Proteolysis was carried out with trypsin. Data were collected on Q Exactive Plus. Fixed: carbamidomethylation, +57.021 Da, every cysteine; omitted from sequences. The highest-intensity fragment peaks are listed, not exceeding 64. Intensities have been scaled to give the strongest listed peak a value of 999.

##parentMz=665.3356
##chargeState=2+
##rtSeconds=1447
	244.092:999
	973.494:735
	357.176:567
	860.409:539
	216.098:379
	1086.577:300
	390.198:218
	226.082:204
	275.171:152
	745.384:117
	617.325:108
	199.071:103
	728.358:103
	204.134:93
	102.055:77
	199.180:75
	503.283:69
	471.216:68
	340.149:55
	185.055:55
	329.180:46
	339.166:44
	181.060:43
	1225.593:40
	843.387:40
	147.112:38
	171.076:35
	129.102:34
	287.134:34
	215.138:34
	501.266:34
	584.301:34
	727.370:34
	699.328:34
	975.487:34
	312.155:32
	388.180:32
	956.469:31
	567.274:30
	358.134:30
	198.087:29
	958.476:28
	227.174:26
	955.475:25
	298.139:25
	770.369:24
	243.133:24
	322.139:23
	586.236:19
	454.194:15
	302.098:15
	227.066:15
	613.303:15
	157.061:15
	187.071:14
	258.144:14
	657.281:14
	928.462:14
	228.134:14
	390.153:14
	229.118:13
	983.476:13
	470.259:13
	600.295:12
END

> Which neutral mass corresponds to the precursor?
Evaluating 2 × (m/z − 1.00728) gives 1328.657 Da.

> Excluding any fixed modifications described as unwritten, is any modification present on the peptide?
No reportable modification.

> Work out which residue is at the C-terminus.
Lysine, symbol K.

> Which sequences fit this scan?
NEILDQNIDAGK 0.99

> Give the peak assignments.
b2 244.092 | y9 973.494 | b3 357.176 | y8 860.409 | a2 216.098 | y10 1086.577 | y4 390.198 | b2-H2O 226.082 | y3 275.171 | y7 745.384 | y6 617.325 | y7-NH3 728.358 | y2 204.134 | imm(E) 102.055 | int. IL-CO 199.180 | y5 503.283 | int. LDQN 471.216 | b3-NH3 340.149 | a3 329.180 | b3-H2O 339.166 | y8-NH3 843.387 | y1 147.112 | y1-H2O 129.102 | int. EI-CO 215.138 | y7-H2O 727.370 | y9-NH3 956.469 | b5-H2O 567.274 | int. DQN 358.134 | int. IL 227.174 | y9-H2O 955.475 | int. EI 243.133 | b2-NH3 227.066 | int. DA 187.071 | y3-NH3 258.144 | int. NI 228.134 | int. LD 229.118 | b4 470.259 | y6-NH3 600.295

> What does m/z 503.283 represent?
Ion: y5. m/z: 503.283. Corresponds to the last 5 residues (IDAGK), charge 1+.

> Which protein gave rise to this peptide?
GOLD domain-containing protein (NEZAVI_LOCUS4080, A0A9P0EE29), residues 65 to 76.

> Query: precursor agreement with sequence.
Calculated m/z 665.3359 implies an error of -0.4 ppm.